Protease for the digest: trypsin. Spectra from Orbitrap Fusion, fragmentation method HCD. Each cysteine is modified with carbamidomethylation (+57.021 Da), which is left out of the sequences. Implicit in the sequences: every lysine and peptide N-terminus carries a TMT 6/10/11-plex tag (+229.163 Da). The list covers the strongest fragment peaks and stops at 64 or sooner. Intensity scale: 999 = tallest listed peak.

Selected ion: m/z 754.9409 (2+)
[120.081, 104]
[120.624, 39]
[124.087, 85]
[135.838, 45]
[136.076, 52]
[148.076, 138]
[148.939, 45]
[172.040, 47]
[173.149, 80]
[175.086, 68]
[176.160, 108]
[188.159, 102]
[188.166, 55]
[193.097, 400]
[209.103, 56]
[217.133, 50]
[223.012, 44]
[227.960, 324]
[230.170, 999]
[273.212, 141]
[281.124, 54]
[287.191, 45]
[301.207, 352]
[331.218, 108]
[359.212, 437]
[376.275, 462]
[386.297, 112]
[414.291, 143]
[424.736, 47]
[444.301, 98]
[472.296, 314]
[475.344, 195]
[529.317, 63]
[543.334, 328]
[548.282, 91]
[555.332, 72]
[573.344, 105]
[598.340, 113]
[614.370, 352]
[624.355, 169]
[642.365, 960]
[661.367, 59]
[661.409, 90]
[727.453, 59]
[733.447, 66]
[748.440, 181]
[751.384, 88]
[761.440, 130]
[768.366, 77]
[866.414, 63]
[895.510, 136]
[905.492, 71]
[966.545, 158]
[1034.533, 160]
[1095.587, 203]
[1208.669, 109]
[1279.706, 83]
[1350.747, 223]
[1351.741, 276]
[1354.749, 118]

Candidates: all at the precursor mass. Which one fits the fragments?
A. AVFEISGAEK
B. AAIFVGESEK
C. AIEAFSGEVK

Answer: C
Totals of matched b and y ions: 3 for A, 3 for B and 15 for C.

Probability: 99%
Matched peaks:
120.081	Imm-F
230.170	intact tag
273.212	a1
301.207	b1
376.275	y1
386.297	a2
414.291	b2
475.344	y2
543.334	b3
614.370	b4
661.409	y4
733.447	a5
748.440	y5
761.440	b5
895.510	y6
905.492	b7
966.545	y7
1034.533	b8
1095.587	y8
1208.669	y9